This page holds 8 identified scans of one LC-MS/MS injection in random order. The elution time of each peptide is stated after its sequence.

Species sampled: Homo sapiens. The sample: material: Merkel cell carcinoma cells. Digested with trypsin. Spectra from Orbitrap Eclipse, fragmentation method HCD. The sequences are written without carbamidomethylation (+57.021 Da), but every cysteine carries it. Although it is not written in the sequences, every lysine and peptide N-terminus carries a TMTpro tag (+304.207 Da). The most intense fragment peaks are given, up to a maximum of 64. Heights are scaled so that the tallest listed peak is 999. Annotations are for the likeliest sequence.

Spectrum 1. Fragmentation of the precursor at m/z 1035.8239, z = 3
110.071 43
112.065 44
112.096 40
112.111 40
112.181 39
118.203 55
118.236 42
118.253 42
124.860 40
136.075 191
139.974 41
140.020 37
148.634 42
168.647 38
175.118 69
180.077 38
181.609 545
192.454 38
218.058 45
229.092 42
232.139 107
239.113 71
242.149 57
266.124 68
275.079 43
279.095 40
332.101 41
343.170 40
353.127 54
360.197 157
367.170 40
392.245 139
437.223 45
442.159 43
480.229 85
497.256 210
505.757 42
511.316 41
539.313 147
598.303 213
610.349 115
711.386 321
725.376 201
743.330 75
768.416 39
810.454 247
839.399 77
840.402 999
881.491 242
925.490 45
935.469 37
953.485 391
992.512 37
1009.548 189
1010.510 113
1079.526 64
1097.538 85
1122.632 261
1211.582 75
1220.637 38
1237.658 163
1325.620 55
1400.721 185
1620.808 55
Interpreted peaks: imm H 110.071, imm Y 136.075, y1 175.118, internal CG 218.058, internal NN 229.092, y2 232.139, internal TH 239.113, internal LQ 242.149, internal HQ 266.124, internal NC 275.079, internal YD 279.095, internal NCG 332.101, y3-NH3 343.170, y3 360.197, internal THQ 367.170, b1 392.245, internal YYD 442.159, y4-NH3 480.229, y4 497.256, a2 511.316, b2 539.313, y5 598.303, b3 610.349, y6 711.386, b4 725.376, y7 810.454, b5 840.402, y8 881.491, a6 925.490, b6-H2O 935.469, b6 953.485, y9 1009.548, b7 1010.510, b8-H2O 1079.526, b8 1097.538, y10 1122.632, b9 1211.582, y11-NH3 1220.637, y11 1237.658, b10 1325.620, y12 1400.721, y14 1620.808
Sequence: SFADDIGSNNCGYYDLQAVLTHQGR [confident, 99%]
RT (min): 58.6

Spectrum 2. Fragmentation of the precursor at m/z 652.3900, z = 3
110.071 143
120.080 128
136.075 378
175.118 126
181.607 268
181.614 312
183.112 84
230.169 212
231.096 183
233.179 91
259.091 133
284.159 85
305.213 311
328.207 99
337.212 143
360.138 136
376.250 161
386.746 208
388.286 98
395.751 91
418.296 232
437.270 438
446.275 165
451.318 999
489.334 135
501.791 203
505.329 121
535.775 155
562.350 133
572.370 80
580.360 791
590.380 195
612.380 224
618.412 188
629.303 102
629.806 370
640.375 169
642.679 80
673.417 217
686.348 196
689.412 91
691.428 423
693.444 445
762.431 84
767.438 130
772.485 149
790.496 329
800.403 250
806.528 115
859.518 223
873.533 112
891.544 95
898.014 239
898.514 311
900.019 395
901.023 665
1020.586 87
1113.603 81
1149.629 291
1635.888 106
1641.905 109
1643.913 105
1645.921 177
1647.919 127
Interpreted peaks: cleaved tag 305.213, internal TEE 360.138, b1 418.296, y1 451.318, b2 489.334, y2-H2O 562.350, b3-H2O 572.370, y2 580.360, b3 590.380, b4-H2O 673.417, b4 691.428, y3 693.444, b5-H2O 772.485, b5 790.496, y4 806.528, b6-H2O 873.533, b6 891.544, b7 1020.586, b8 1149.629
Sequence: LATTVTEEILEK [confident, 99%]
RT (min): 70.2

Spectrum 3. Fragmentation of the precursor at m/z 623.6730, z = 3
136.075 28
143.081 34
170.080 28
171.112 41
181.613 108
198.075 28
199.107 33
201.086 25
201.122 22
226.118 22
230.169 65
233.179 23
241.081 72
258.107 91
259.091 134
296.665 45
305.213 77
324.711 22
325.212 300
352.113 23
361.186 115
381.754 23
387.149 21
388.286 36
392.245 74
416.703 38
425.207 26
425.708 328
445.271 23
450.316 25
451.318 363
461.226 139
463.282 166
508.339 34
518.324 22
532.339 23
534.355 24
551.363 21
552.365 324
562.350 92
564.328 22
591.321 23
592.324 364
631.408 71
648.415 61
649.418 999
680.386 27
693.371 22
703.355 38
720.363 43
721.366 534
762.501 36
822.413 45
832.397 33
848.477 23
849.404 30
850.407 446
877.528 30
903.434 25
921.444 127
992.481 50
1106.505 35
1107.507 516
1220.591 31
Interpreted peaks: internal AA 143.081, internal PT-CO 171.112, internal PT 199.107, internal AE 201.086, internal EE-H2O 241.081, internal AAD 258.107, internal EE 259.091, cleaved tag 305.213, y3²⁺ 325.212, y4²⁺ 381.754, internal EAAD 387.149, b1 392.245, b2-H2O 445.271, y1 451.318, b2 463.282, y2-H2O 534.355, y2 552.365, a3 564.328, b3 592.324, y3-H2O 631.408, y3 649.418, a4 693.371, b4-H2O 703.355, b4 721.366, y4 762.501, a5 822.413, b5-H2O 832.397, b5 850.407, y5 877.528, b6-H2O 903.434, b6 921.444, b7 992.481, b8 1107.507, b9 1220.591
Sequence: SAEEEAADLPTK [confident, 99%]
RT (min): 15.4

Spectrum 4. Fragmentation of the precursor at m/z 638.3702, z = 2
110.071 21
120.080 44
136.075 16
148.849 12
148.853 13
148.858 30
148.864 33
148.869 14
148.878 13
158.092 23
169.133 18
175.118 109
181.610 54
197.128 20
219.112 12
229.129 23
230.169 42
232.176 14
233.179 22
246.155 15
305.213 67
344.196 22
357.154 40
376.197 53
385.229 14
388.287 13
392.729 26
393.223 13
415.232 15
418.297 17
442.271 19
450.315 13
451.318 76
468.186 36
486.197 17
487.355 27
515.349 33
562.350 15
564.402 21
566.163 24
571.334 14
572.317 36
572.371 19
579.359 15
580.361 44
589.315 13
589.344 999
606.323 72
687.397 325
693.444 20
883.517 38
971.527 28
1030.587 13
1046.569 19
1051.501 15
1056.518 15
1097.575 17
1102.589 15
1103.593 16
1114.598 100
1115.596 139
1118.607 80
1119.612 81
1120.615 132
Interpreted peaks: imm F 120.080, y1-NH3 158.092, internal PV-CO 169.133, y1 175.118, internal PV 197.128, internal FA 219.112, y2-NH3 229.129, y2 246.155, cleaved tag 305.213, internal PVF 344.196, y3-NH3 376.197, y3 393.223, internal PVFA 415.232, a2 487.355, b2 515.349, y5-NH3 572.317, b3 572.371, y5 589.344, b4 687.397, b6 883.517, b7 1030.587
Sequence: PIGDPVFAR [confident, 99%]
RT (min): 26.3

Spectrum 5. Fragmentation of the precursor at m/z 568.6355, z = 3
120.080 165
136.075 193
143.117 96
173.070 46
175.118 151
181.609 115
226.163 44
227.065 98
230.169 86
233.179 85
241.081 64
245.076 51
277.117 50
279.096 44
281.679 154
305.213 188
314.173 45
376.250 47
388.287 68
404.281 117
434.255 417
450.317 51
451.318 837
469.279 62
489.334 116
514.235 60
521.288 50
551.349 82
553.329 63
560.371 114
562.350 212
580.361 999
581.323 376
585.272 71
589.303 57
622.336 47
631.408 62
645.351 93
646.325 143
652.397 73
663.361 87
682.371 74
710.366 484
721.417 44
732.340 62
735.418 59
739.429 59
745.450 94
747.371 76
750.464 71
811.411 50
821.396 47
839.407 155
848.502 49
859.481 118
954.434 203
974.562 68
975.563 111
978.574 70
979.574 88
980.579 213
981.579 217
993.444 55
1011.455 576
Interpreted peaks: imm F 120.080, y1²⁺ 226.163, internal EN[+0.9840]-H2O 227.065, internal EN[+0.9840] 245.076, internal FE 277.117, y2-H2O²⁺ 281.679, cleaved tag 305.213, b1 434.255, y1 451.318, a2 553.329, y2-H2O 562.350, y2 580.361, b2 581.323, a3 682.371, b3 710.366, y4 750.464, a4 811.411, b4-H2O 821.396, b4 839.407, b5 954.434, b6-H2O 993.444, b6 1011.455
Sequence: EFEEN[+0.9840]GLEK [confident, 99%]
RT (min): 20.0

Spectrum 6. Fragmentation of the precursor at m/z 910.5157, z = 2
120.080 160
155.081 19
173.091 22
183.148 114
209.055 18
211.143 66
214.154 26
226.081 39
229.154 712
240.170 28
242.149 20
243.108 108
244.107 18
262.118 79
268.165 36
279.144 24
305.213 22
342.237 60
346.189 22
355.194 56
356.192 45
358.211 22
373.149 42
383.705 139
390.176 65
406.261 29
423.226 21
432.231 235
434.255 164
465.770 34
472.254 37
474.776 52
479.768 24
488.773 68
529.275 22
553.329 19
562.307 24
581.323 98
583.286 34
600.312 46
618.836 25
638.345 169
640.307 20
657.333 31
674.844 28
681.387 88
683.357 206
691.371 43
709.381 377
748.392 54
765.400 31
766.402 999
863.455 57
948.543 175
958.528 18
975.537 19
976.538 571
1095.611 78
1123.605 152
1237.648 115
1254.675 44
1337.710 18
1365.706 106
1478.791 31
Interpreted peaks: imm F 120.080, internal GP 155.081, y2-H2O 211.143, internal QI-CO 214.154, y2 229.154, internal QI 242.149, internal NQ 243.108, internal FN 262.118, internal GPL 268.165, cleaved tag 305.213, y3 342.237, internal NQI 356.192, internal PLF 358.211, internal FNQ 390.176, a1 406.261, b1 434.255, internal PLFN 472.254, a2 553.329, b2 581.323, internal PLFNQ 600.312, b3 638.345, a4 681.387, b4-H2O 691.371, b4 709.381, b5-H2O 748.392, b5 766.402, b6 863.455, a7 948.543, b7-H2O 958.528, b7 976.538, a8 1095.611, b8 1123.605, b9 1237.648, a10 1337.710, b10 1365.706, b11 1478.791
Sequence: EFGAGPLFNQILPL [confident, 99%]
RT (min): 86.8

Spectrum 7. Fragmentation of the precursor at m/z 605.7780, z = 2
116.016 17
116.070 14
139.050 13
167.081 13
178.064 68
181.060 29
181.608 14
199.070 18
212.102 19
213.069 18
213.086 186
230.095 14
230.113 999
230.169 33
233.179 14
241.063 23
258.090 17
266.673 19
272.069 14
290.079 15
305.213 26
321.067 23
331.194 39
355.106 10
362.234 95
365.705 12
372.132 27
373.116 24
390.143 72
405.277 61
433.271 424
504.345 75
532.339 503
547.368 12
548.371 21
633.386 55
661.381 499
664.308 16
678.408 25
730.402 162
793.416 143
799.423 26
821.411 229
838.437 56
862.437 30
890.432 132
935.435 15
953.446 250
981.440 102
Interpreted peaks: y2-H2O 212.102, y2-NH3 213.086, internal CP-CO 230.095, y2 230.113, internal CP 258.090, internal EC-H2O 272.069, internal EC 290.079, cleaved tag 305.213, internal CC 321.067, b1 362.234, y3-H2O 372.132, y3-NH3 373.116, y3 390.143, a2 405.277, b2 433.271, a3 504.345, b3 532.339, a4 633.386, b4 661.381, a5 793.416, b5 821.411, a6 953.446, b6 981.440
Sequence: GAVECCPN [confident, 99%]
RT (min): 7.2

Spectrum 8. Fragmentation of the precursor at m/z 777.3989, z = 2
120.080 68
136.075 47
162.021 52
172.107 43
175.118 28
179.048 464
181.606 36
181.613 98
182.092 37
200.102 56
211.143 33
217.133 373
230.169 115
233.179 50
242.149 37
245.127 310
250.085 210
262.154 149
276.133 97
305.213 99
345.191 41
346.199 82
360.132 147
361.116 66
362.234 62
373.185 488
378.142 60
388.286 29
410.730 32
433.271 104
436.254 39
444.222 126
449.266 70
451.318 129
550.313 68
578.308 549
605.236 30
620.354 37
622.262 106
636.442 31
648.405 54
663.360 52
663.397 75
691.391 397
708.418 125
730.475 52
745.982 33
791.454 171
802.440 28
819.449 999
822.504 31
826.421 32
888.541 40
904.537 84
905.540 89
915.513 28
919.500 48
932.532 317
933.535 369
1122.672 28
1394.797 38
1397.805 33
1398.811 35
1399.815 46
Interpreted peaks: imm F 120.080, internal QA-CO 172.107, y1 179.048, internal QA 200.102, internal LP 211.143, internal PF-CO 217.133, internal LQ 242.149, internal PF 245.127, y2 250.085, internal FQ 276.133, cleaved tag 305.213, y3-H2O 360.132, y3-NH3 361.116, b1 362.234, internal PFQ 373.185, y3 378.142, internal PFQA 444.222, b2 449.266, a3 550.313, b3 578.308, y5-NH3 605.236, y5 622.262, a4 663.397, b4 691.391, a5 791.454, b5 819.449, a6 904.537, a6+i 905.540, b6-NH3 915.513, b6 932.532, b6+i 933.535
Sequence: GSELQLPFQAC [confident, 99%]
RT (min): 53.4